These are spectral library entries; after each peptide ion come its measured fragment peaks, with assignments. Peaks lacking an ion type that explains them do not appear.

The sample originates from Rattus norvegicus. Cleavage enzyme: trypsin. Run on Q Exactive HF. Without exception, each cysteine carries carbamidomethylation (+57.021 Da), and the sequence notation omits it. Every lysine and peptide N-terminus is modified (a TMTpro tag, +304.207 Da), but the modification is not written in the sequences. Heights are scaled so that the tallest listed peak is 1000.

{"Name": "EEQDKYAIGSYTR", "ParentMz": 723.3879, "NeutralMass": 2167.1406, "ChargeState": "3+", "mz": [136.076, 175.119, 305.214, 434.256, 563.299, 583.283, 696.368, 767.404, 806.385, 930.467, 1221.667, 1238.686, 1362.771, 1401.750, 1472.788, 1477.796, 1585.871, 1605.853, 1729.920, 1734.897, 2168.140], "intensity": [44, 92, 56, 51, 36, 88, 54, 68, 118, 94, 25, 60, 162, 60, 102, 32, 40, 34, 25, 55, 1000], "ann": ["Y immonium", "y1", "cleaved tag", "b1", "b2", "y5", "y6", "y7", "b4", "y8", "b5-NH3", "b5", "y9", "b6", "b7", "y10", "b8", "y11", "b10", "y12", "parent"]}
Reliability: 0.99

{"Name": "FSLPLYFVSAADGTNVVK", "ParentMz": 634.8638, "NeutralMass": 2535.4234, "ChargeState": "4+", "mz": [120.081, 136.076, 159.076, 183.149, 211.144, 283.144, 305.214, 311.139, 451.320, 452.283, 521.305, 539.315, 550.388, 624.405, 649.457, 652.399, 749.450, 763.500, 834.541, 862.536, 997.608, 1025.601, 1172.667], "intensity": [592, 648, 71, 61, 57, 65, 92, 51, 900, 83, 66, 261, 761, 103, 109, 1000, 256, 81, 91, 853, 44, 432, 117], "ann": ["F immonium", "Y immonium", "int. SA", "int. LP-CO", "int. LP", "int. YF-CO", "cleaved tag", "int. YF", "y1", "b1", "b2-H2O", "b2", "y2", "a3", "y3", "b3", "b4", "y4", "a5", "b5", "a6", "b6", "b7"]}
Reliability: 0.99

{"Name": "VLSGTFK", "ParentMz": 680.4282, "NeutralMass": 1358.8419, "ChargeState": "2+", "mz": [120.081, 305.214, 376.288, 404.283, 517.367, 598.389, 604.399, 661.421, 699.437, 756.458, 762.473, 843.490, 909.536, 956.574], "intensity": [200, 690, 382, 1000, 486, 320, 270, 138, 167, 405, 245, 639, 219, 776], "ann": ["F immonium", "cleaved tag", "a1", "b1", "b2", "y2", "b3", "b4", "y3", "y4", "b5", "y5", "b6", "y6"]}
Reliability: 0.99

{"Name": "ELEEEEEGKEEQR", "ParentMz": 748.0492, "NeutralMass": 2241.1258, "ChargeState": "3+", "mz": [175.119, 303.177, 305.214, 432.220, 434.257, 547.341, 561.262, 676.383, 805.426, 934.468, 1050.586, 1063.511, 1179.628, 1192.552, 1308.671, 1437.716, 1566.755, 1681.874, 1695.798, 1808.883, 1810.920, 1939.961], "intensity": [652, 1000, 291, 345, 630, 327, 155, 594, 599, 497, 850, 409, 592, 402, 577, 520, 522, 265, 441, 966, 422, 640], "ann": ["y1", "y2", "cleaved tag", "y3", "b1", "b2", "y4", "b3", "b4", "b5", "y6", "b6", "y7", "b7", "y8", "y9", "y10", "b9", "y11", "y12", "b10", "b11"]}
Reliability: 0.99

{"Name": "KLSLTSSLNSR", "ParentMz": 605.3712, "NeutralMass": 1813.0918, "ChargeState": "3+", "mz": [158.092, 175.119, 305.214, 359.167, 576.312, 576.382, 663.343, 709.521, 737.516, 764.389, 850.600, 877.474, 937.632, 964.505, 1050.716, 1077.589, 1220.785, 1238.796, 1297.832, 1307.818, 1325.828, 1814.095], "intensity": [39, 115, 82, 39, 35, 109, 78, 30, 68, 133, 37, 87, 71, 198, 71, 221, 43, 54, 36, 89, 104, 1000], "ann": ["y1-NH3", "y1", "cleaved tag", "y3-NH3", "y5", "b5(2+)", "y6", "a1", "b1", "y7", "b2", "y8", "b3", "y9", "b4", "y10", "b6-H2O", "b6", "a7", "b7-H2O", "b7", "parent"]}
Reliability: 0.99